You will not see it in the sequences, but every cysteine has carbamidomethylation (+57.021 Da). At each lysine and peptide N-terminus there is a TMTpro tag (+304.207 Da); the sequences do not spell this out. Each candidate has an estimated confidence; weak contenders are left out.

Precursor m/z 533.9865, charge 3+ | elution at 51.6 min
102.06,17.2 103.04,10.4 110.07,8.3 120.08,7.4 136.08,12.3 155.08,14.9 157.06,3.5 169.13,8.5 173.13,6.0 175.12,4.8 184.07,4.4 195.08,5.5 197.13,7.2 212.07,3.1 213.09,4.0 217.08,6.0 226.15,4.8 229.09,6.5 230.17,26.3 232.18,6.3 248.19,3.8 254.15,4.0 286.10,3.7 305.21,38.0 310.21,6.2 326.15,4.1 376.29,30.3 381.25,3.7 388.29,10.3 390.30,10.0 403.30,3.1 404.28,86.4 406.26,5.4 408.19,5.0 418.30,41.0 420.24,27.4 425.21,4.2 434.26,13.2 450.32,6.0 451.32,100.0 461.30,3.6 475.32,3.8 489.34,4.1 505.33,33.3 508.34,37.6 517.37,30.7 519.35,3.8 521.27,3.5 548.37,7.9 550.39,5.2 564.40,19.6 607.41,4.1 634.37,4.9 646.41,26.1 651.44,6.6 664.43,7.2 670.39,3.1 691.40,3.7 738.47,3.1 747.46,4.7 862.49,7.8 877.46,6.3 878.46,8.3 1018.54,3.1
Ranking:
* IVETDSSLK (prob. 0.99)
Mass error: +0.0 ppm
Matched intensity: 38%
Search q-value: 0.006
Marked peaks: y1 at 451.32, b1 at 418.30, intact tag at 305.21, b2 at 517.37, b3 at 646.41, y2 at 564.40, imm E at 102.06, a1 at 390.30, b5 at 862.49, y3 at 651.44, b4 at 747.46, b7-H2O at 1018.54, y4 at 738.47

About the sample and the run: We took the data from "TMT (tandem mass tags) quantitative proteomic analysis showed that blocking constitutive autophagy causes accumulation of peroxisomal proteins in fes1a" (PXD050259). Sample organism: Arabidopsis thaliana. The sample: material: seedlings; medium: MS solid medium. Protein cleavage by trypsin. The measurements used Q Exactive HF as the mass spectrometer and HCD for fragmentation.